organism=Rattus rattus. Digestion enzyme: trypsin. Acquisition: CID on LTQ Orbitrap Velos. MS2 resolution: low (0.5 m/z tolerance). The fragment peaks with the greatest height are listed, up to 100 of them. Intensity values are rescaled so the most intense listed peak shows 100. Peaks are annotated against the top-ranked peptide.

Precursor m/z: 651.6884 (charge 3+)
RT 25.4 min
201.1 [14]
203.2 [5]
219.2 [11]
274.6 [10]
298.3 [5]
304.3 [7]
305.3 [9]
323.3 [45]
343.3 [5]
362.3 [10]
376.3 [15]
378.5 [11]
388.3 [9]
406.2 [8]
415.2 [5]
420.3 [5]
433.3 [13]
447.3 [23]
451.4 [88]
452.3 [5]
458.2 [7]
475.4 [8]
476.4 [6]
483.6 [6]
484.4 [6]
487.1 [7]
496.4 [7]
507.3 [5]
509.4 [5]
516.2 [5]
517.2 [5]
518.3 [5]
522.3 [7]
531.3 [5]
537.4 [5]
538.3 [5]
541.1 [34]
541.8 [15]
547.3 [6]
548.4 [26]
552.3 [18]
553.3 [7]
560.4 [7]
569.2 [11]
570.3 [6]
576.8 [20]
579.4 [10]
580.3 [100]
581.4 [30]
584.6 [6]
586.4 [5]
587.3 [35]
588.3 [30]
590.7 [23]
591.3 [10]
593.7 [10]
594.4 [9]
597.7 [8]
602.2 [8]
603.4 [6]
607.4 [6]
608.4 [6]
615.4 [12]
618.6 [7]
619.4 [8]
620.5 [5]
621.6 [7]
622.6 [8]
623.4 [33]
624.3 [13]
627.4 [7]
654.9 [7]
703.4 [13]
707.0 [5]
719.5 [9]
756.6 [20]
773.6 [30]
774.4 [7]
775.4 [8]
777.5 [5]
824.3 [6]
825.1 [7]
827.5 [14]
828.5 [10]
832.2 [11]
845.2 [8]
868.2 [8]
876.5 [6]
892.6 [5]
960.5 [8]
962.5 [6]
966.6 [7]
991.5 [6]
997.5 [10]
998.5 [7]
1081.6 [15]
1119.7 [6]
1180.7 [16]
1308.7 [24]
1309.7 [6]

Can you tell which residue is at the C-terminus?
K (lysine).

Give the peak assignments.
y1 +K[+304.2054] 451.4 | y2 +P 548.4 | y3²⁺ +P 323.3 | y4 +Q 773.6 | y9²⁺ 825.1 | b3 +[+42.0106]-M[+15.9949]DT 406.2 | b5 +QK[+304.2054] 966.6 | b6 +D 1081.6 | b6²⁺ 541.1 | b7 +V 1180.7 | b7²⁺ 590.7 | b8 +Q 1308.7 | b8²⁺ 654.9 | b9²⁺ +P 703.4 | y1-H2O 433.3 | y4-NH3 756.6 | y1 iso1 452.3 | y4 iso1 774.4 | b8 iso1 1309.7

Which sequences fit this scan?
  [+42.0106]-M[+15.9949]DTQK[+304.2054]DVQPPK[+304.2054] - almost certain, 99%

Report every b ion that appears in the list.
b3, b5, b6, b7, b8 and b9.

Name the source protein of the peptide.
DNA-directed RNA polymerases I, II, and III subunit RPABC4 (Polr2k, A6HR24, Rattus norvegicus), residues 1 to 11.